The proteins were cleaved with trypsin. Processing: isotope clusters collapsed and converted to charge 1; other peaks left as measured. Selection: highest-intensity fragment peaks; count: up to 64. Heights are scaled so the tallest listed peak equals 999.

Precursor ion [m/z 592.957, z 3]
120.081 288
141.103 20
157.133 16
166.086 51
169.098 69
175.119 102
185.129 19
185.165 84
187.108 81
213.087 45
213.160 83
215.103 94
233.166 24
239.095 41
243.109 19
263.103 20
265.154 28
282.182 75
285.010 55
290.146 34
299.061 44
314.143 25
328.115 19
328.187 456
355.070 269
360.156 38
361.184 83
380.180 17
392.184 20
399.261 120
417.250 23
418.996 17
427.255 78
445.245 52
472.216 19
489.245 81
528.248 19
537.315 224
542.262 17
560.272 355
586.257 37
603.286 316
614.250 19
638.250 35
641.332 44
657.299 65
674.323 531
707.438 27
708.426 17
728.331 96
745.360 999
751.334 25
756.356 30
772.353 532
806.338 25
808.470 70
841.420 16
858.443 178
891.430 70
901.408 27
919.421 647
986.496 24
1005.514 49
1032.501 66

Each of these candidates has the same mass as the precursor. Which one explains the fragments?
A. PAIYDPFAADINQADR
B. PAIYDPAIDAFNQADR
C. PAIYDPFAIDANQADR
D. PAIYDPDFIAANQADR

Choose D, PAIYDPDFIAANQADR. Matched fragment ions of the b and y series: 9 for A, 9 for B, 10 for C and 16 for D.

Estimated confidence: confident
Annotated peaks:
ion	m/z
y1	175.119
y2	290.146
y3	361.184
y4	489.245
y5	603.286
y6	674.323
y7	745.360
y8	858.443
y9	1005.514
b2	169.098
b3	282.182
b4	445.245
b5	560.272
b7	772.353
b8	919.421
b9	1032.501
y4-NH3	472.216
y5-NH3	586.257
y6-NH3	657.299
y7-NH3	728.331
y8-NH3	841.420
b5-H2O	542.262
b8-H2O	901.408
a2	141.103
a4	417.250
a8	891.430
internal-AI-CO	157.133
internal-AI	185.129
internal-DP	213.087
internal-NQ	243.109
internal-DF	263.103
internal-DPD	328.115
internal-PDF	360.156
internal-IYD	392.184
immonium F	120.081